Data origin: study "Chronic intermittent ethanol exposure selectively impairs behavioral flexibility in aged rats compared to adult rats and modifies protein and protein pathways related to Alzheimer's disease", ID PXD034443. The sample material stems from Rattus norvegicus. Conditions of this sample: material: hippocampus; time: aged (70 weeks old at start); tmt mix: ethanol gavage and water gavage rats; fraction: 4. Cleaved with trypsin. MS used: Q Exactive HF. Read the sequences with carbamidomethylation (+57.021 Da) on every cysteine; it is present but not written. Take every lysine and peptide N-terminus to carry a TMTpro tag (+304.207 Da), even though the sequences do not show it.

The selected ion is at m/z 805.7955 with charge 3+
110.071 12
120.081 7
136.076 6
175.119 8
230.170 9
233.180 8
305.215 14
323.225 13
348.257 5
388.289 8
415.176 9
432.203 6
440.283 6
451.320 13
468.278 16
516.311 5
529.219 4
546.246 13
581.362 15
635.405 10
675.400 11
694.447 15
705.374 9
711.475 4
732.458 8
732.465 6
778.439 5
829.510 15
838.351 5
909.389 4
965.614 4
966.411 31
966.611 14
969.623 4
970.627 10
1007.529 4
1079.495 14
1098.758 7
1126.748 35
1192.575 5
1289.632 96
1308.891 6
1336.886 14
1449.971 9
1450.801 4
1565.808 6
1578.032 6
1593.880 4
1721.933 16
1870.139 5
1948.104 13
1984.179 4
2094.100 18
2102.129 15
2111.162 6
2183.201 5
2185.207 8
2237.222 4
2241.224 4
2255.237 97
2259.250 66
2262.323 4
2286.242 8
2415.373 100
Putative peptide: YLLKPLIGAYENPCR
Conf.: 99%
Close rivals: -
Chemical formula: C99[13C]14H181N23[15N]4O28S | Calculated mass: 2414.3641 Da | Mass error: +0.2 ppm | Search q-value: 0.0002 | Protein: WD repeat-containing protein 81 (Wdr81, D4A929) | Protein positions: 955-969 | Measured neutral mass: 2414.365 Da | Order taken from the database: Y10-E11, P13-C14
Fragment ions:
110.071 12 none
120.081 7 none
136.076 6 Imm-Y
175.119 8 y1
230.170 9 none
233.180 8 none
305.215 14 intact tag
323.225 13 none
348.257 5 none
388.289 8 none
415.176 9 y3-NH3
432.203 6 y3
440.283 6 a1
451.320 13 none
468.278 16 b1
516.311 5 none
529.219 4 y4-NH3
546.246 13 y4
581.362 15 b2
635.405 10 none
675.400 11 none
694.447 15 b3
705.374 9 none
711.475 4 none
732.458 8 none
732.465 6 none
778.439 5 none
829.510 15 none
838.351 5 y6
909.389 4 y7
965.614 4 none
966.411 31 y8
966.611 14 none
969.623 4 none
970.627 10 none
1007.529 4 none
1079.495 14 y9
1098.758 7 a4
1126.748 35 b4
1192.575 5 y10
1289.632 96 y11
1308.891 6 a6
1336.886 14 b6
1449.971 9 b7
1450.801 4 none
1565.808 6 none
1578.032 6 b9
1593.880 4 none
1721.933 16 y12
1870.139 5 b11
1948.104 13 y14
1984.179 4 b12
2094.100 18 none
2102.129 15 none
2111.162 6 none
2183.201 5 none
2185.207 8 none
2237.222 4 none
2241.224 4 none
2255.237 97 none
2259.250 66 none
2262.323 4 none
2286.242 8 none
2415.373 100 prec